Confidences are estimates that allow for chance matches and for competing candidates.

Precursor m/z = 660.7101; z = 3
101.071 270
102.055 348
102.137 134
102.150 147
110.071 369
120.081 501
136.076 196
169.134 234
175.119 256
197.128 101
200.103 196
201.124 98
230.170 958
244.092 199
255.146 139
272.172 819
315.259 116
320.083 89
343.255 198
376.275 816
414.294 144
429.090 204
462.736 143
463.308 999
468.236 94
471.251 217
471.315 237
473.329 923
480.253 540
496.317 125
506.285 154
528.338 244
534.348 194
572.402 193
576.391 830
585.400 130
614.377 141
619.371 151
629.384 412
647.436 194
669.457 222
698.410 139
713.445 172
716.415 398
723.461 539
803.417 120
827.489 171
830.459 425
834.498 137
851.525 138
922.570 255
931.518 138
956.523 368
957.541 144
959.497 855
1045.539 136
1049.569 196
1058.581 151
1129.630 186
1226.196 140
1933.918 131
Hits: {"(tmt)-IAGGTSNEVAQFLSK(tmt)": 0.99}
Calculated monoisotopic mass: 1979.1093 Da
Precursor mass error: -0.4 ppm
Backbone bonds with an ion: 14 of 14
Protein: Epithelial splicing regulatory protein 1 (Esrp1, B2RYD2)
Precursor neutral mass: 1979.108 Da
Peak annotations: 376.275 is y1 | 463.308 is y2 | 576.391 is y3 | 723.461 is y4 | 851.525 is y5 | 922.570 is y6 | 343.255 is b1 | 414.294 is b2 | 471.315 is b3 | 528.338 is b4 | 629.384 is b5 | 716.415 is b6 | 830.459 is b7 | 959.497 is b8 | 1058.581 is b9 | 834.498 is y5-NH3 | 698.410 is b6-H2O | 315.259 is a1 | 200.103 is AQ internal | 201.124 is LS internal | 244.092 is NE internal | 101.071 is immonium Q | 102.055 is immonium E | 120.081 is immonium F | 230.170 is tag ion

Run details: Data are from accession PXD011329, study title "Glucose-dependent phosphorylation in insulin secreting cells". The sample material stems from Rattus norvegicus. Experimental condition: strain: INS-1E; material: cell lysate; medium: Krebs-Ringer bicarbonate HEPES buffer; multiplexed conditions: high glucose 16.7 mM and low glucose 2.5 mM at 5, 30 and 60 min. Peptides were produced with trypsin as the protease. Instrument for these spectra: LTQ Orbitrap Elite.